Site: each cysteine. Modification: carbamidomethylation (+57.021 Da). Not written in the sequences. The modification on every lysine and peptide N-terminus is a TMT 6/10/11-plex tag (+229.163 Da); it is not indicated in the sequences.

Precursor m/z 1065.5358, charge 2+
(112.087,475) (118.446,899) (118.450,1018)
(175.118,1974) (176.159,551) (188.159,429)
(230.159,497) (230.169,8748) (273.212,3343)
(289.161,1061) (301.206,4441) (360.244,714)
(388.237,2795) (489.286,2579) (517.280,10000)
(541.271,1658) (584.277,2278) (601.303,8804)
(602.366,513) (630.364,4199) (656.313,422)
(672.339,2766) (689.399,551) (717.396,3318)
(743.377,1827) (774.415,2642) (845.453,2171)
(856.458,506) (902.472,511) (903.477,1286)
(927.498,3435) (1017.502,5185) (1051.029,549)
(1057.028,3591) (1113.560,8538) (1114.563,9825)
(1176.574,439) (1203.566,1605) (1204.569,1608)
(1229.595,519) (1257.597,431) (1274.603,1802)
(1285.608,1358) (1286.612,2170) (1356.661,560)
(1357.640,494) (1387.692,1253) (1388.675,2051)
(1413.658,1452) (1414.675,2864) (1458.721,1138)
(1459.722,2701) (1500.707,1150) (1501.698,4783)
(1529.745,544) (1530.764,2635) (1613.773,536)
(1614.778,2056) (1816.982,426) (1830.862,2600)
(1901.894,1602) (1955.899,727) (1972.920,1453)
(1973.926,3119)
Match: ASELSGAGDGEALAAPGSAGGR
Confidence in the match: very strong, 99%
Competing matches: none
Molecular formula: C84[13C]4H145N26[15N]O34
Precursor mass error: +0.9 ppm
Share of listed intensity explained: 71%
Bond coverage: 16 of 21
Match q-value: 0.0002
Protein: Uncharacterized protein (CHLRE_01g034500v5, A0A2K3E742)
Protein positions: 878-899
Measured neutral mass: 2129.057 Da
Marked peaks:
| m/z | ion |
|---|---|
| 175.118 | y1 |
| 289.161 | y3 |
| 601.303 | y7 |
| 672.339 | y8 |
| 743.377 | y9 |
| 856.458 | y10 |
| 927.498 | y11 |
| 1113.560 | y13 |
| 1285.608 | y15 |
| 1413.658 | y17 |
| 1500.707 | y18 |
| 1613.773 | y19 |
| 301.206 | b1 |
| 388.237 | b2 |
| 517.280 | b3 |
| 630.364 | b4 |
| 717.396 | b5 |
| 774.415 | b6 |
| 845.453 | b7 |
| 902.472 | b8 |
| 1017.502 | b9 |
| 1203.566 | b11 |
| 1274.603 | b12 |
| 1387.692 | b13 |
| 1458.721 | b14 |
| 1529.745 | b15 |
| 584.277 | y7-NH3 |
| 273.212 | a1 |
| 360.244 | a2 |
| 489.286 | a3 |
| 602.366 | a4 |
| 689.399 | a5 |
| 112.087 | Imm-R-NH3 |
| 230.169 | whole tag |
| 1114.563 | y13 M+1 |
| 1204.569 | b11 M+1 |

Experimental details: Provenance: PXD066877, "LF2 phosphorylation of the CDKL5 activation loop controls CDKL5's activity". Species of origin: Chlamydomonas reinhardtii. Sample conditions: method: TMT 6-plex, Q Exactive Plus. Digested with trypsin. Peptide fragmentation: HCD.